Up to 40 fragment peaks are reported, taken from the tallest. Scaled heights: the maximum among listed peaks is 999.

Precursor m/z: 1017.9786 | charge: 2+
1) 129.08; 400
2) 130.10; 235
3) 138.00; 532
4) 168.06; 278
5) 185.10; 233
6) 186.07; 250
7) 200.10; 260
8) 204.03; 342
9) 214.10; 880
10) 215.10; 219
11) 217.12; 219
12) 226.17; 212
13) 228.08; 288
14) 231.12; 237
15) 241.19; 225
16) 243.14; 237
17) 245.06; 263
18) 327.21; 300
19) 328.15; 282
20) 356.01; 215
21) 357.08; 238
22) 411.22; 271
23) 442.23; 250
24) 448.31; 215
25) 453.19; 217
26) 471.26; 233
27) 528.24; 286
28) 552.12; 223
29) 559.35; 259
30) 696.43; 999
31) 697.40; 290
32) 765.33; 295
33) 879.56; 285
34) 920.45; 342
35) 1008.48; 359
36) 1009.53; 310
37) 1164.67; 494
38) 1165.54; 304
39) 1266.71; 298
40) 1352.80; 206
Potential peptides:
1. VNLEESTGVENS(+79.97)PAGARPK, 0.99
Modified residues: phosphorylation on S12
Calculated mass: 2033.9419 Da
Precursor mass error: +0.4 ppm
Bond coverage: 5 of 18
Species: Mus musculus
Ion assignments: 129.08 y1-H2O; 186.07 a2; 214.10 b2; 226.17 y2-H2O; 327.21 b3; 453.19 y4-H2O; 471.26 y4; 528.24 y5; 696.43 y7; 697.40 y7 M+1; 765.33 y8-H3PO4; 879.56 y9-H3PO4; 1008.48 y10-H3PO4; 1164.67 y12-H3PO4; 1165.54 y12-H3PO4 M+1; 1352.80 y14-H3PO4

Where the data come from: The sample is from Mus musculus. Instrument: Orbitrap Fusion Lumos. Fragments were measured at unit resolution, so match them within 0.5 m/z.